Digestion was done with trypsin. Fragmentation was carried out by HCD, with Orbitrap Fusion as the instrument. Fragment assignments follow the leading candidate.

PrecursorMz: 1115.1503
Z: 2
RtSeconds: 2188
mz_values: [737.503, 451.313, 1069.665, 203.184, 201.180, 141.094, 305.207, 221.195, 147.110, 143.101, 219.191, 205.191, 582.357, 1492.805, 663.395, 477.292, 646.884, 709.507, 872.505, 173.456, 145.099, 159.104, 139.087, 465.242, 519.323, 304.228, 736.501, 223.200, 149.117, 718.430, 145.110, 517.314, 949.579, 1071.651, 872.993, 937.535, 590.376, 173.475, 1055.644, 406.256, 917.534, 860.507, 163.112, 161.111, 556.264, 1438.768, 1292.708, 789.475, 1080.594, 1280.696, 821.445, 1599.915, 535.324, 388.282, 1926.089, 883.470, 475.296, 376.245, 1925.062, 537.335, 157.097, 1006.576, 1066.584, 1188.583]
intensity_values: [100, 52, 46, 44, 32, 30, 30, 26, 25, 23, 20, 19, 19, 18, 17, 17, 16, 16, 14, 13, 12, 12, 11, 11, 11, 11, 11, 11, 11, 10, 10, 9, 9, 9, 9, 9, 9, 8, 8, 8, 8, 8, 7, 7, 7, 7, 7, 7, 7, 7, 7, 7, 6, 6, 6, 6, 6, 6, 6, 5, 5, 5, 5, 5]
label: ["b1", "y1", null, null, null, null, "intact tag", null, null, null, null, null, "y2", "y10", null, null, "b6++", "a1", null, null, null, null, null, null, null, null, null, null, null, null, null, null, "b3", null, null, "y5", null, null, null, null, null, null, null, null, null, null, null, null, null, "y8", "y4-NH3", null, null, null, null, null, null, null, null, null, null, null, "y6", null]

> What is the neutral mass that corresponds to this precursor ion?
The calculation (m/z − 1.00728) × 2 returns 2228.286 Da.

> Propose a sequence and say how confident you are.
{"[+304.2054]-K[+304.2054]PDTIEVQQMK[+304.2054]": "99%"}

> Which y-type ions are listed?
y1, y2, y5, y6, y8 and y10.

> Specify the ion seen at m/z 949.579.
What appears at m/z 949.579 is b3, namely the first 3 residues (KPD), charge 1+.